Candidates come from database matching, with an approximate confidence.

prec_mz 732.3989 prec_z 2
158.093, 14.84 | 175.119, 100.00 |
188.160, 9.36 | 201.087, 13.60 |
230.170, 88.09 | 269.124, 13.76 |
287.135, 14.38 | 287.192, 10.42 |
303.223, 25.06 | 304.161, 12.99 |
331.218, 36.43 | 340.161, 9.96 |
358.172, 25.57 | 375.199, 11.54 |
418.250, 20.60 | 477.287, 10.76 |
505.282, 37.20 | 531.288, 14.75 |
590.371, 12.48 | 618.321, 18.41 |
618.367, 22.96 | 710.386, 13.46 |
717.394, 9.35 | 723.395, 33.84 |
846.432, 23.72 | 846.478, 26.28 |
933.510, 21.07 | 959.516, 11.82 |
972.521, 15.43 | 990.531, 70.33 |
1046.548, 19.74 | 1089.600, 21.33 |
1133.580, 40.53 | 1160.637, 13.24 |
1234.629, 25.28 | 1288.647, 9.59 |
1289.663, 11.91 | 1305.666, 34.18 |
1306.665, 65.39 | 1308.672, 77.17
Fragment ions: 175.119 -> y1 +R, 304.161 -> y2 +E, 375.199 -> y3 +A, 531.288 -> y5 +GV, 618.321 -> y6 +S, 846.432 -> y8 +DL, 959.516 -> y9 +I, 1046.548 -> y10 +S, 1133.580 -> y11 +S, 331.218 -> b1 +[+229.1629]-T, 418.250 -> b2 +S, 505.282 -> b3 +S, 618.367 -> b4 +I, 846.478 -> b6 +DL, 933.510 -> b7 +S, 990.531 -> b8 +G, 1089.600 -> b9 +V, 1160.637 -> b10 +A, 158.093 -> y1-17, 287.135 -> y2-17, 358.172 -> y3-17, 972.521 -> b8-18, 303.223 -> a1, 477.287 -> a3, 590.371 -> a4, 723.395 -> precursor-18^2, 201.087 -> int. AE, 230.170 -> intact tag
Match: [+229.1629]-TSSIDLSGVAER (0.99)
PTMs: a TMT 6/10/11-plex tag on the N-terminus
Mass error: +0.2 ppm
Backbone bonds with an ion: 10 of 11
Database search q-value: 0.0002
Protein match: Stretchin-Mlck, isoform U (Strn-Mlck, A0A0B4KG35)
Position in protein: 6916-6927
Taxon: Drosophila melanogaster
Neutral mass: 1462.783 Da
Order not shown by the fragments: D5-L6

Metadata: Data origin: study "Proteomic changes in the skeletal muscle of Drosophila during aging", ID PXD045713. Taxonomy: Drosophila melanogaster. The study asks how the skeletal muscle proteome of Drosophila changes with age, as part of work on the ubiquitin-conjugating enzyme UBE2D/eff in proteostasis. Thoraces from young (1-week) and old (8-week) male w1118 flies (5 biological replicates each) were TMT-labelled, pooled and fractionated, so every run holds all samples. The digestion used trypsin. The instrument in this experiment was Orbitrap Fusion; ions were fragmented by HCD.